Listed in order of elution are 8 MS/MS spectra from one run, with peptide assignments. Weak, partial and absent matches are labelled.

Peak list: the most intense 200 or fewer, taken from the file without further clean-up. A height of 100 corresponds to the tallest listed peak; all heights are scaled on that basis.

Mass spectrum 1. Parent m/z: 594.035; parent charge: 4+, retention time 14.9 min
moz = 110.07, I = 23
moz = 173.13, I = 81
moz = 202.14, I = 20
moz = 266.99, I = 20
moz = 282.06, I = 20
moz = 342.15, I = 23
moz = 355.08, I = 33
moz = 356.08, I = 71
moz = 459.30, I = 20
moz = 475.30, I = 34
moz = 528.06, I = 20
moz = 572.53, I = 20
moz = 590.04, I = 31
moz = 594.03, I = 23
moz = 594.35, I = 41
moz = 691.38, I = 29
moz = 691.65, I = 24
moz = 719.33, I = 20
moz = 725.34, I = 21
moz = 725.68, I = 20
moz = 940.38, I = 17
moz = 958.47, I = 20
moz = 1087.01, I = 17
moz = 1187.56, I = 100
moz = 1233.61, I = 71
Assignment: SLTGEHAGSYHPLANM[+15.9949]SEATRK
Assignment confidence: low, 60%
Peaks accounted for: imm H (110.07), y4 (475.30), parent(4+) (594.03), y6 (691.38), y20(2+) (1087.01), y11 (1233.61)

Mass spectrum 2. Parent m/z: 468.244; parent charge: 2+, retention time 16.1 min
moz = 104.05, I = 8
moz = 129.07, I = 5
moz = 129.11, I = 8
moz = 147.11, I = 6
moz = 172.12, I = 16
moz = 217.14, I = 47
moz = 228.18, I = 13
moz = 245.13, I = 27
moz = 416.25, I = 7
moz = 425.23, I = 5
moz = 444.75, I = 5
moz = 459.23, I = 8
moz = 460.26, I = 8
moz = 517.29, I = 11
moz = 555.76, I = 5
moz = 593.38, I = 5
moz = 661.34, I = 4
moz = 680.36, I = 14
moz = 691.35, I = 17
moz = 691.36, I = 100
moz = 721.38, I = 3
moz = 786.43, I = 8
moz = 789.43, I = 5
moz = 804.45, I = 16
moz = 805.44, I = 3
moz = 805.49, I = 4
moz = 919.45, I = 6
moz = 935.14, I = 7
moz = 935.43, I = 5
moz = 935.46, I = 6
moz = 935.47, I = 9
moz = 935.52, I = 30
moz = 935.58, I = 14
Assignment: MLSSIEQK
Assignment confidence: moderate, 80%
Peaks accounted for: imm M (104.05), a2 (217.14), b2 (245.13), parent-H2O(2+) (459.23), y4 (517.29), y6 (691.36), y7-H2O (786.43), y7 (804.45)

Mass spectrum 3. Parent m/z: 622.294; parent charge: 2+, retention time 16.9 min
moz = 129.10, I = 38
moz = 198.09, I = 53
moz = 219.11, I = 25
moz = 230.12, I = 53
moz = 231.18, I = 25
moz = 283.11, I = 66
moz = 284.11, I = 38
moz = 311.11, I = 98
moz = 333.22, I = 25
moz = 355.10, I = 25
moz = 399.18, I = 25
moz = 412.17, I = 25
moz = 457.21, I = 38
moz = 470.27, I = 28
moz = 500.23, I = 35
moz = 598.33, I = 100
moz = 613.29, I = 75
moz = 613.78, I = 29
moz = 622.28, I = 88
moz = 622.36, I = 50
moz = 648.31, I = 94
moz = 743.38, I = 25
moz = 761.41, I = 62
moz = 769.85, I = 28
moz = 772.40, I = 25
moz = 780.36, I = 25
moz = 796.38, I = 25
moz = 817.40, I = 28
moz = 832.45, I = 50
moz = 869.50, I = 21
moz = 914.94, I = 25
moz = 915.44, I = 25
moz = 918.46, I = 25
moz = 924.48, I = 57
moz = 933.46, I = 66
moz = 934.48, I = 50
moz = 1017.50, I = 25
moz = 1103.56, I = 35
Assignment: M[+15.9949]YTALTM[+15.9949]PQR
Assignment confidence: high, 90%
Backbone bonds with an ion: 4 of 9; Residues the ladder does not order: M1-Y2, T6-R10
Peaks accounted for: a2 (283.11), b2 (311.11), parent-H2O(2+) (613.29), parent-NH3(2+) (613.78), y5 (648.31), y6-H2O (743.38), y6 (761.41), b7-CH4SO (780.36), y7 (832.45)

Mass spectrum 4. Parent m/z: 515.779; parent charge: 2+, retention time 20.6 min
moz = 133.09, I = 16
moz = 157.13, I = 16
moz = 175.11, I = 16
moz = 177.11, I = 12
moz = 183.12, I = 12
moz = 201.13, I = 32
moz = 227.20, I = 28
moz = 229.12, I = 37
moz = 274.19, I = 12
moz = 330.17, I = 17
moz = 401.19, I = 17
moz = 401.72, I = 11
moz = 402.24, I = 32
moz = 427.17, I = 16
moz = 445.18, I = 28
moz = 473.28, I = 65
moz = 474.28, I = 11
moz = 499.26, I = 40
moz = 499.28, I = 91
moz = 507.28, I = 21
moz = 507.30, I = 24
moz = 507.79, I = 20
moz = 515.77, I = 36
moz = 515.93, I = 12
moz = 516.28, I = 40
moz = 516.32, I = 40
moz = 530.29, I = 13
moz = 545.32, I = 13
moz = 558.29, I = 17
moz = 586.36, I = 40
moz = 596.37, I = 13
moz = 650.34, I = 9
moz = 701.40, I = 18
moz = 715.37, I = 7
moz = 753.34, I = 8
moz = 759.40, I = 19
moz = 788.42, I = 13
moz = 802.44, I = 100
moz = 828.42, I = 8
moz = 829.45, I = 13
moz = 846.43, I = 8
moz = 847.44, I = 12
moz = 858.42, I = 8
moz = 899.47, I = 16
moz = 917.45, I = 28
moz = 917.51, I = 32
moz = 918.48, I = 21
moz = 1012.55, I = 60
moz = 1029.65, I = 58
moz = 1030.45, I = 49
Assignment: LDTDLAQVR
Assignment confidence: very high, 99%
Backbone bonds with an ion: 6 of 8; Residues the ladder does not order: L1-D2, V8-R9
Peaks accounted for: a2 (201.13), b2 (229.12), y2 (274.19), y7(2+) (401.72), y3 (402.24), b4-H2O (427.17), b4 (445.18), y4 (473.28), parent-NH3(2+) (507.28), b5 (558.29), y5 (586.36), y6 (701.40), y7 (802.44), y8-H2O (899.47)

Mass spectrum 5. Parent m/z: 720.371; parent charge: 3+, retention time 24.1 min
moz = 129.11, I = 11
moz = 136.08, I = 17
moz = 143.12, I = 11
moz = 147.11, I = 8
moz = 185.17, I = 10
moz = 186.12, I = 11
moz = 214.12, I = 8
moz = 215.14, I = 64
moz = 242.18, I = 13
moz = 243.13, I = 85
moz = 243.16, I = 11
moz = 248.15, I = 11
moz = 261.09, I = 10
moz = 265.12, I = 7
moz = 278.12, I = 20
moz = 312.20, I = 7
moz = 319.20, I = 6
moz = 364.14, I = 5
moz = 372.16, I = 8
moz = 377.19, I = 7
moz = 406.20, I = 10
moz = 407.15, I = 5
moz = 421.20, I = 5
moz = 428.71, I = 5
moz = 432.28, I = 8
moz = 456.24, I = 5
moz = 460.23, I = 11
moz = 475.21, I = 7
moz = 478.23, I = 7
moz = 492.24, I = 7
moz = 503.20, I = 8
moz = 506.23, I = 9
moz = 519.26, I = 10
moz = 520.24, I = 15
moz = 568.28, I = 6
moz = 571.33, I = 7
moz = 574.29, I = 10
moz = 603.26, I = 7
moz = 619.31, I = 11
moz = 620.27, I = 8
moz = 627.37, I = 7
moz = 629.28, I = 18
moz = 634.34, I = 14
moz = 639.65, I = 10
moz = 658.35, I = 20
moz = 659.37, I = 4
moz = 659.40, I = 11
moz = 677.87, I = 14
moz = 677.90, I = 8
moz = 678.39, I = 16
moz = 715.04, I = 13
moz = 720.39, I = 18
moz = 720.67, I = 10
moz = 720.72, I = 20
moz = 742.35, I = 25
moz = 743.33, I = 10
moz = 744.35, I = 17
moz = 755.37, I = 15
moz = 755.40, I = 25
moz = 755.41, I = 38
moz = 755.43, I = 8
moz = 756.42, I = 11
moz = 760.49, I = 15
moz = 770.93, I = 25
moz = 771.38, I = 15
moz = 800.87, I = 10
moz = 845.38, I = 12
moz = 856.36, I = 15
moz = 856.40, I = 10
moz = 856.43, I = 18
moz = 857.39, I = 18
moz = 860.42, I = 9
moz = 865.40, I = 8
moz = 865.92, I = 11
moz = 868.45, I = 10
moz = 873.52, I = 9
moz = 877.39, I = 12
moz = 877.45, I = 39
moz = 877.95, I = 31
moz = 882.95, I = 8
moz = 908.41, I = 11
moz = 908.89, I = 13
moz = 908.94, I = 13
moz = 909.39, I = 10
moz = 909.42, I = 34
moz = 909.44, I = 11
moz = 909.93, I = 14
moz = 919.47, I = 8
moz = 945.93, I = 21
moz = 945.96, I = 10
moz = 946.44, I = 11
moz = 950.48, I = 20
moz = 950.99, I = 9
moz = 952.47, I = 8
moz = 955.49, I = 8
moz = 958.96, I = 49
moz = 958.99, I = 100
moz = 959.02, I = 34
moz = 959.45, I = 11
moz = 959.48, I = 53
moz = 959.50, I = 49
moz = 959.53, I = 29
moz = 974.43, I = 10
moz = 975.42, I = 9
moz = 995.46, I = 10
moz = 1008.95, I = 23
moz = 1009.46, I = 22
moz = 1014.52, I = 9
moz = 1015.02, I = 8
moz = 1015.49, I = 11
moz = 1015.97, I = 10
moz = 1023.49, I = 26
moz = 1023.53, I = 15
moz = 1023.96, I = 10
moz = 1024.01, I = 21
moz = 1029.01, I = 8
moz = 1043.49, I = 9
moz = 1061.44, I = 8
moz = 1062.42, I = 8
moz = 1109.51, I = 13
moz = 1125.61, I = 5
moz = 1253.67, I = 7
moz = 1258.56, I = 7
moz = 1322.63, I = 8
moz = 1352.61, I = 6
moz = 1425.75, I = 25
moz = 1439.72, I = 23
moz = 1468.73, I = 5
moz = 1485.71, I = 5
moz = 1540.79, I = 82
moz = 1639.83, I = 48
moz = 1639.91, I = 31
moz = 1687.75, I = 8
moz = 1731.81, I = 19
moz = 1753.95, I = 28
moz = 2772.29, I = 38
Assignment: IEYNVDATQDHITGAVIATK
Assignment confidence: very high, 99%
Backbone bonds with an ion: 15 of 19; Residues the ladder does not order: D10-H11, I12-T13, G14-V16
Peaks accounted for: imm Y (136.08), y1 (147.11), a2 (215.14), b2 (243.13), y2 (248.15), y3 (319.20), b3 (406.20), internal EYN (407.15), y4 (432.28), b4-NH3 (503.20), b4 (520.24), b5 (619.31), y7 (659.40), y13(2+) (677.87), b13-NH3(2+) (742.35), y17-H2O(2+) (868.45), y9 (873.52), y17(2+) (877.45), y17(2+)+i (877.95), y18-NH3(2+) (950.48), y18-NH3(2+)+i (950.99), y18(2+) (958.99), y18(2+)+i (959.48), y19-H2O(2+) (1014.52), y19-H2O(2+)+i (1015.02), y19(2+) (1023.49), y11 (1125.61), y12 (1253.67), y14 (1425.75), y15 (1540.79), y16 (1639.83)

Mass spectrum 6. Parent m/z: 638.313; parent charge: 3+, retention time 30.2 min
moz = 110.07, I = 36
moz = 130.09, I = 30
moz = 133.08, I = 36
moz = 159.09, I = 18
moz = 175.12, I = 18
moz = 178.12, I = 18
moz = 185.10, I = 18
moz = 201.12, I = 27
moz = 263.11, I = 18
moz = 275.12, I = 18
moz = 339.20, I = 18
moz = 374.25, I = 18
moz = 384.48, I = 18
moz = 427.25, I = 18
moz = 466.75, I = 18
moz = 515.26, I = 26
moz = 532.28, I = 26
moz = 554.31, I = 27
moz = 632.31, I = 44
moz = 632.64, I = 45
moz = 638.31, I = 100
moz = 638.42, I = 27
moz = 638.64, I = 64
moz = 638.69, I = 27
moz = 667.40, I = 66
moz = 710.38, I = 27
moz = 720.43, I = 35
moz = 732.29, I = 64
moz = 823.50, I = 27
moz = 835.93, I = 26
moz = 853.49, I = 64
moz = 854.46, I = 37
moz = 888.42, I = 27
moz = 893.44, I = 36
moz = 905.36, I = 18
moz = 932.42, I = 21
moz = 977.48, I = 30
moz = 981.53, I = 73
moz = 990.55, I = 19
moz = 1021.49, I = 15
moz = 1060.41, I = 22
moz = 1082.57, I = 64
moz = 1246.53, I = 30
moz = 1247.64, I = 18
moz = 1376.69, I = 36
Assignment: HSTYENVTQWLHELR
Assignment confidence: very high, 99%
Backbone bonds with an ion: 8 of 14; Residues the ladder does not order: S2-N6, H12-L14
Peaks accounted for: imm H (110.07), imm W (159.09), y1 (175.12), y6(2+) (427.25), internal VTQW (515.26), y4 (554.31), parent-H2O(3+) (632.31), y5 (667.40), b6 (732.29), y13-H2O(2+) (835.93), y14(2+) (888.42), b8 (932.42), y7 (981.53), y8 (1082.57), b10 (1246.53)

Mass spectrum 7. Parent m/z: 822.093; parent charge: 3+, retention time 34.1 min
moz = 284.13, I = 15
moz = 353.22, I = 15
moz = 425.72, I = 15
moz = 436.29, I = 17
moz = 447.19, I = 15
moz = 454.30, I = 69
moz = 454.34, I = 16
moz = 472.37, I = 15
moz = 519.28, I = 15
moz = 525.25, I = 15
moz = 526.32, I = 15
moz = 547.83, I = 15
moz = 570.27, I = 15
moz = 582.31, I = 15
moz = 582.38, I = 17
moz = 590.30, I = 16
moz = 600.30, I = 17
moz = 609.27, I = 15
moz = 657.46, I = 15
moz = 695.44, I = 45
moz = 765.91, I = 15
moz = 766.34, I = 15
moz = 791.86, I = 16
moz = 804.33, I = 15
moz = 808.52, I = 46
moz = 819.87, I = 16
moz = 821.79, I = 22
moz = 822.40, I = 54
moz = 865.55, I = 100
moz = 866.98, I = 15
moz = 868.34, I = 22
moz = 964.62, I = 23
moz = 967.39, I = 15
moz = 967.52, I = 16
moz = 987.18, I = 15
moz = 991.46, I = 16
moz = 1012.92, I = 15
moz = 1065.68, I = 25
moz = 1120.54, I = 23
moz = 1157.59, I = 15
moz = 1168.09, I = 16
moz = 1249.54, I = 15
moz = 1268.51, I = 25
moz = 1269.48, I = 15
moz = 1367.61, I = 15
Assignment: AYTSM[+15.9949]EANTVDSLTVGLIQPPLK
Assignment confidence: high, 90%
Backbone bonds with an ion: 6 of 22; Residues the ladder does not order: A1-L13, I18-Q19, P20-K23
Peaks accounted for: y4-H2O (436.29), y4 (454.30), y6 (695.44), y7 (808.52), y8 (865.55), y9 (964.62), b9-H2O (967.39), y10 (1065.68), b12-H2O (1268.51), b12-NH3 (1269.48)

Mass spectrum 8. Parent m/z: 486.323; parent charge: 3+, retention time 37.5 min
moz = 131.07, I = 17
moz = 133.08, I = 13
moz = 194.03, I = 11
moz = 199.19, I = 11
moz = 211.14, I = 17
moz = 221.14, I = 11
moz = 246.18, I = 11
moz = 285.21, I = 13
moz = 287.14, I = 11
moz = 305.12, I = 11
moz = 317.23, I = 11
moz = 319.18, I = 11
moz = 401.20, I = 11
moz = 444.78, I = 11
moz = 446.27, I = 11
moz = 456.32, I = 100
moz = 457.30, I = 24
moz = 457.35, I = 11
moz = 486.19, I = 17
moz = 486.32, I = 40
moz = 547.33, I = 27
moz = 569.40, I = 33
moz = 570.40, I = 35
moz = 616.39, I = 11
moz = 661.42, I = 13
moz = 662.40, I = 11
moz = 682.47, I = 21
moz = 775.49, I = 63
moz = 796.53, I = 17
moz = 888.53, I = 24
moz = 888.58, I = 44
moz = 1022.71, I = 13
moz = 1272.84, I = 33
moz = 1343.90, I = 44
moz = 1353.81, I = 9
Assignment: LALHILNILPLVK
Assignment confidence: very high, 99%
Backbone bonds with an ion: 8 of 12; Residues the ladder does not order: L3-H4, P10-L11, V12-K13
Peaks accounted for: y2 (246.18), y5(2+) (285.21), b8(2+) (444.78), y4 (456.32), y5 (569.40), y6 (682.47), b7 (775.49), y7 (796.53), b8 (888.58), y9 (1022.71), y11 (1272.84), y12 (1343.90)

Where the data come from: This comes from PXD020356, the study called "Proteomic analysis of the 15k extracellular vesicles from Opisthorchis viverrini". Species sampled: Opisthorchis viverrini. 15k EVs trypsin-shaved for surface peptides; sonicated to release cargo; pellet solubilised in Triton X-100/SDS for membrane proteins; SDS-PAGE in-gel digestion; Zip-Tip desalting; nanoLC C18 3-40% acetonitrile gradient; TripleTOF 6600 positive-mode IDA. The digest was prepared with trypsin. Analysis was carried out on TripleTOF 6600.